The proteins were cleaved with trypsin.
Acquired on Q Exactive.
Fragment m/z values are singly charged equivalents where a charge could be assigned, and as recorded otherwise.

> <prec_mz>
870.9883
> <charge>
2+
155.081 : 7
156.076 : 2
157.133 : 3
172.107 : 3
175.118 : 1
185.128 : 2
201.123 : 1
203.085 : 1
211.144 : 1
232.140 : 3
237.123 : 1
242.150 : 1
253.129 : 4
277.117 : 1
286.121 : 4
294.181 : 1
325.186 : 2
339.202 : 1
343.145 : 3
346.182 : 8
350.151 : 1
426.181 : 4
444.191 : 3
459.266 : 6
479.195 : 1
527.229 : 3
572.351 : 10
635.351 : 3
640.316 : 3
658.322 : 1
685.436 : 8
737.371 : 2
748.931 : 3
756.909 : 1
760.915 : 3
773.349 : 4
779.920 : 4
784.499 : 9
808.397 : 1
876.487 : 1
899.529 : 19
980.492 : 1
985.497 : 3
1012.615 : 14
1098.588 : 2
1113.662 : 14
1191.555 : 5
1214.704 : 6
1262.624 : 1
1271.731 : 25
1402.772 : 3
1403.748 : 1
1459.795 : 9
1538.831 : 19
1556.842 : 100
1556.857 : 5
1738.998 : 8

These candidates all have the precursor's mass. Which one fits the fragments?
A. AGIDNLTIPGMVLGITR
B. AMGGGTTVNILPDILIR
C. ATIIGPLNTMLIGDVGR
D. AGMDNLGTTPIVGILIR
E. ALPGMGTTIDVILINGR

E, namely ALPGMGTTIDVILINGR. b and y ions matched in the spectrum: 2 for A, 2 for B, 2 for C, 1 for D and 17 for E.

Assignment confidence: 99%
Fragment matches: 175.118 -> y1 | 232.140 -> y2 | 346.182 -> y3 | 459.266 -> y4 | 572.351 -> y5 | 685.436 -> y6 | 784.499 -> y7 | 899.529 -> y8 | 1012.615 -> y9 | 1113.662 -> y10 | 1214.704 -> y11 | 1271.731 -> y12 | 1402.772 -> y13 | 1459.795 -> y14 | 1556.842 -> y15 | 185.128 -> b2 | 339.202 -> b4 | 1538.831 -> y15-H2O | 157.133 -> a2 | 155.081 -> int. PG | 211.144 -> int. LP | 286.121 -> int. PGM | 343.145 -> int. PGMG | 444.191 -> int. PGMGT